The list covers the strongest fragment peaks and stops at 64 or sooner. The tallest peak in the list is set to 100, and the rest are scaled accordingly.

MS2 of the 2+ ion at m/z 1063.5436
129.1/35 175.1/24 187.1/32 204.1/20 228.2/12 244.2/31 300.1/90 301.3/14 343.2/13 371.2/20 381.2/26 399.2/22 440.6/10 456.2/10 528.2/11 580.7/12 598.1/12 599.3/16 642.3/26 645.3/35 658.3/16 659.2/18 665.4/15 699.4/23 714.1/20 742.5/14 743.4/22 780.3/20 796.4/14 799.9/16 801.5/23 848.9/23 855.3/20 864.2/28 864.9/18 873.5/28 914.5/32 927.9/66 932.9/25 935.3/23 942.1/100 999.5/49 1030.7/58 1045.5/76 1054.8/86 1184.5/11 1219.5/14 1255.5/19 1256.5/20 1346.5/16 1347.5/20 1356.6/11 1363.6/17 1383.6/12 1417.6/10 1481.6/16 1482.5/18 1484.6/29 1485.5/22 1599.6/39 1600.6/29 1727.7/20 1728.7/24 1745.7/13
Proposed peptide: SVLVKDTQAMKEMHFHPK
Posterior probability: 99%
PTMs: none; Formula: C94H152N26O26S2; Monoisotopic mass: 2125.0813 Da; Intensity explained: 47%; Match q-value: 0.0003; Neutral mass: 2125.073 Da; Order not fixed by the main ion series: S1-V2, M10-E12, P17-K18
Explained peaks: 129.1 [y(1)-H2O]; 187.1 [b(2)]; 244.2 [y(2)]; 300.1 [b(3)]; 371.2 [a(4)]; 381.2 [y(3) or b(4)-H2O]; 399.2 [b(4)]; 528.2 [y(4)]; 642.3 [b(6)]; 665.4 [y(5)]; 743.4 [b(7)]; 796.4 [y(6)]; 873.5 [b(15)^2]; 942.1 [b(16)^2]; 1054.8 [p-H2O^2]; 1184.5 [y(9)]; 1255.5 [y(10)]; 1383.6 [y(11)]; 1484.6 [y(12)]; 1485.5 [y(12) isotope]; 1599.6 [y(13)]; 1600.6 [y(13) isotope]; 1727.7 [y(14)]; 1728.7 [b(15)-NH3]; 1745.7 [b(15)]

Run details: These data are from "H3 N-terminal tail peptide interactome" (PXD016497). This one is from Xenopus laevis. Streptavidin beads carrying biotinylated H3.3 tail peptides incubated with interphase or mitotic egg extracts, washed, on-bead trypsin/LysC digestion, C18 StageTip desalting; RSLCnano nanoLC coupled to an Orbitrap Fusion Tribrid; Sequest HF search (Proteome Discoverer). The sample: material: egg extract; extract: biotinylated H3.3 N-terminal tail peptide pull-down, streptavidin beads. Peptides were produced with trypsin as the protease. For these spectra the fragmentation method was HCD. MS2 resolution: low (0.5 m/z tolerance).